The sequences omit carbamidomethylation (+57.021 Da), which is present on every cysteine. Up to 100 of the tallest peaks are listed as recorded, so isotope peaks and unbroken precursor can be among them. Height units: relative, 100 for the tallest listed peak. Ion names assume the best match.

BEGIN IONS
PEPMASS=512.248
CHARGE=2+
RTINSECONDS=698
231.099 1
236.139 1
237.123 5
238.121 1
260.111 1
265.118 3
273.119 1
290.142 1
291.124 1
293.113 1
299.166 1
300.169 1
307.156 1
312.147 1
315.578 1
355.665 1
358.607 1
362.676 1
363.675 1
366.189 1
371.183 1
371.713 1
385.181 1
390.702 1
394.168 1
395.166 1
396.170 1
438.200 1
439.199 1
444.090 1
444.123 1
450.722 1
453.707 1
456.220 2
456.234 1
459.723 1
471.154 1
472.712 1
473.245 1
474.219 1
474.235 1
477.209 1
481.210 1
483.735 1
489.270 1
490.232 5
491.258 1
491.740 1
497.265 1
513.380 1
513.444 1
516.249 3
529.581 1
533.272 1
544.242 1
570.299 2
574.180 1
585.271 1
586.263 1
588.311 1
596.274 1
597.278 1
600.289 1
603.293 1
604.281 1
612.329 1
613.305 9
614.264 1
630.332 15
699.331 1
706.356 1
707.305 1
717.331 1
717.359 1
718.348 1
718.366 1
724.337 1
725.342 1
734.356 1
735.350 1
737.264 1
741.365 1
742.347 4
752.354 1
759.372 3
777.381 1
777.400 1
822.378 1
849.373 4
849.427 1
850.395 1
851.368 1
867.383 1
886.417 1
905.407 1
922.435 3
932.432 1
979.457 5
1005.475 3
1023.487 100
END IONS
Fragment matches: y2 290.14; y4 533.27; y5 630.33; y6 759.37; y7 922.44; b2 265.12; b7 849.37; y2-NH3 273.12; y4-NH3 516.25; y5-NH3 613.31; y5-NH3++ 307.16; y6-H2O 741.37; y6-NH3 742.35; y6-H2O++ 371.18; y7-NH3 905.41; a2 237.12; precursor 1023.49; PSRD internal 456.22
Proposed sequence: TYEPSRDR - very strong, 99%
Calculated mass: 1022.4781 Da; Source protein: Translation initiation factor IF-2 (infB, Q9AC25); Protein positions: 206-213; Measured neutral mass: 1022.481 Da; Stretches of unproven order: S5-R6

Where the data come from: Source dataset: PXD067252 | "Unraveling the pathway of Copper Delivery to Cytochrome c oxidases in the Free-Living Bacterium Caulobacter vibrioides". Sample organism: Caulobacter vibrioides NA1000. The sample: strain: NA1000; material: whole cells. Proteolytic enzyme: trypsin. For these measurements the instrument was timsTOF Pro.